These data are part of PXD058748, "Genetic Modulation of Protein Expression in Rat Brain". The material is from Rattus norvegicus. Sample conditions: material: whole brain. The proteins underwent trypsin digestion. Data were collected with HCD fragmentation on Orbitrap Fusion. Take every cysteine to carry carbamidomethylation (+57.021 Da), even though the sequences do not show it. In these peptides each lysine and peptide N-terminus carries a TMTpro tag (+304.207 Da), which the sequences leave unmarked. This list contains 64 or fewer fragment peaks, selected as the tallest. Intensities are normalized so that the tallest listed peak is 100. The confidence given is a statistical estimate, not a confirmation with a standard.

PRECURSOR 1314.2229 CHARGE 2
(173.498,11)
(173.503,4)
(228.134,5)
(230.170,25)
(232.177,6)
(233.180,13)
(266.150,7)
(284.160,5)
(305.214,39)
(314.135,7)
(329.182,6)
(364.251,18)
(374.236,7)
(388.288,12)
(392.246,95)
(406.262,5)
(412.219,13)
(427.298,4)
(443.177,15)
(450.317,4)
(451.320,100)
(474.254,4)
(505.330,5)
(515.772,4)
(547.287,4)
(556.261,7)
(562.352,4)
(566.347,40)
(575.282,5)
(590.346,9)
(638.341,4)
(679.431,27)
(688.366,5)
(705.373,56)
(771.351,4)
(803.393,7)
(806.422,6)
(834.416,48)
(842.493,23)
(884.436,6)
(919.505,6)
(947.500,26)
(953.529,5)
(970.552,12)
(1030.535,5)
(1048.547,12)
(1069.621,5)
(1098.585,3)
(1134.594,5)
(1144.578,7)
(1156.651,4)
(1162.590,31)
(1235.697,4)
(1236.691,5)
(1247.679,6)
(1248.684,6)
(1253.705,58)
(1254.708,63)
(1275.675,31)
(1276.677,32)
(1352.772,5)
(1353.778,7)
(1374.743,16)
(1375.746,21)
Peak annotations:
  451.320 y1 +K
  566.347 y2 +D
  679.431 y3 +L
  842.493 y4 +Y
  970.552 y5 +Q
  1069.621 y6 +V
  1156.651 y7 +S
  1253.705 y8 +P
  1352.772 y9 +V
  392.246 b1 +S
  590.346 b3 +PT
  705.373 b4 +D
  834.416 b5 +E
  947.500 b6 +I
  1048.547 b7 +T
  1162.590 b8 +N
  1275.675 b9 +L
  1374.743 b10 +V
  953.529 y5-NH3
  1235.697 y8-H2O
  1030.535 b7-H2O
  1144.578 b8-H2O
  364.251 a1
  562.352 a3
  806.422 a5
  919.505 a6
  1134.594 a8
  1247.679 a9
  228.134 NL internal
  266.150 VPS-H2O internal
  284.160 VPS internal
  314.135 PTD internal
  329.182 ITN internal
  412.219 PSVQ internal
  443.177 PTDE internal
  556.261 PTDEI internal
  575.282 PSVQY internal
  688.366 PSVQYL internal
  305.214 intact tag
  1236.691 y8-H2O 13C
  1248.684 a9 13C
  1254.708 y8 13C
  1276.677 b9 13C
  1353.778 y9 13C
  1375.746 b10 13C
First choice: SPTDEITNLVPSVQYLDK
ID confidence: near certain
Alternative assignments: none
Theoretical neutral mass: 2626.4351 Da | Precursor error: -1.5 ppm | Bonds covered: 16 of 17 | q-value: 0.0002 | From protein: Adenylate cyclase type 9 (Adcy9, M0R5U4) | Position in protein: 1293-1310 | Neutral mass: 2626.431 Da